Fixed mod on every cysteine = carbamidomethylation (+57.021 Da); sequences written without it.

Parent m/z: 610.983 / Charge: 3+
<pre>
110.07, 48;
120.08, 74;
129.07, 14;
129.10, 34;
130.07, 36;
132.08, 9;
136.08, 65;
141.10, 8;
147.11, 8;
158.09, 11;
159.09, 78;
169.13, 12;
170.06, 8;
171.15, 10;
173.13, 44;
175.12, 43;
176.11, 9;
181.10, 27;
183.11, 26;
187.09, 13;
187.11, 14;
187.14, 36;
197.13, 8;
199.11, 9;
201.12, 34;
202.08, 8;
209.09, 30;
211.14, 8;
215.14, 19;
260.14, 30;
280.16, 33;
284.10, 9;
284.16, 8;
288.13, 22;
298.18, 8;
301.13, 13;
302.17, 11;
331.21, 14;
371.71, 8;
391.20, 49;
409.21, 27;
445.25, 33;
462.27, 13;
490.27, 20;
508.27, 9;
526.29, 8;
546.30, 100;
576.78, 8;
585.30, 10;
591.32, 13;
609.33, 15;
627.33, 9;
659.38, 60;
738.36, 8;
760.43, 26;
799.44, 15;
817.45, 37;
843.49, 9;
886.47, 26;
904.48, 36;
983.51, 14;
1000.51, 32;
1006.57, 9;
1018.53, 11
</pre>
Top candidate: EPVTVTWNSGTLTNGVR, confident
Matched intensity: 61%
Backbone bonds with an ion: 11 of 16
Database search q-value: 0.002
Stretches of unproven order: E1-V5, G15-V16
Peak annotations: 158.09 = y_1-NH3, 159.09 = imm(W), 169.13 = internal-PV-CO, 173.13 = internal-VT-CO, 175.12 = y_1, 183.11 = internal-VT-H2O, 187.14 = internal-TL-CO, 197.13 = internal-PV, 199.11 = a_2, 201.12 = internal-VT, 209.09 = b_2-H2O, 215.14 = internal-TL, 260.14 = internal-TW-CO, 284.16 = internal-TVT-H2O, 288.13 = internal-TW, 298.18 = a_3, 301.13 = internal-WN, 302.17 = internal-TVT, 331.21 = y_3, 371.71 = y_7-H2O^2, 409.21 = b_4-H2O, 445.25 = y_4, 508.27 = b_5-H2O, 526.29 = b_5, 546.30 = y_5, 609.33 = b_6-H2O, 627.33 = b_6, 659.38 = y_6, 760.43 = y_7, 799.44 = y_8-H2O, 817.45 = y_8, 886.47 = y_9-H2O, 904.48 = y_9, 1000.51 = y_10-H2O, 1018.53 = y_10

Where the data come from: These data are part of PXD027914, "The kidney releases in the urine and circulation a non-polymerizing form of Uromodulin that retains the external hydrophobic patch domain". Material from Homo sapiens was analysed. Digestion protease: trypsin. Fragmentation = HCD.